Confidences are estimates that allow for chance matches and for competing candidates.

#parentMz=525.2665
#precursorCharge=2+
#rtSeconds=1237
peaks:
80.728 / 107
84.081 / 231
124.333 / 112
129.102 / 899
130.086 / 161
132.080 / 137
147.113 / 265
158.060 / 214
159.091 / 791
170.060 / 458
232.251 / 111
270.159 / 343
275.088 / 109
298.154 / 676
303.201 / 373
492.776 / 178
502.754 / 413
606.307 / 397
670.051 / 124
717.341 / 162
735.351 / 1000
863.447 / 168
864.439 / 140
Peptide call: WKETSDGVK
Chance of being right: 0.99
Modifications: none; Monoisotopic mass: 1048.5189 Da; Intensity explained: 68%; Protein's organism: Bacillus atrophaeus; Precursor neutral mass: 1048.518 Da; Stretches of unproven order: T4-D6, G7-V8
Identified fragments: 147.11 (y1), 303.20 (y3), 606.31 (y6), 735.35 (y7), 863.45 (y8), 129.10 (y1-H2O), 130.09 (y1-NH3), 717.34 (y7-H2O), 298.15 (b2-NH3), 84.08 (imm. K-NH3), 159.09 (imm. W)

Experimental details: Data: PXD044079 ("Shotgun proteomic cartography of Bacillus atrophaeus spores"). Sample source (organism): Bacillus atrophaeus ATCC 9372. Conditions of this sample: strain: ATCC 9372; material: spores; extract: SDS-PAGE single band, trypsin digest. Peptides were generated by digestion with trypsin. Instrument used: Q Exactive HF.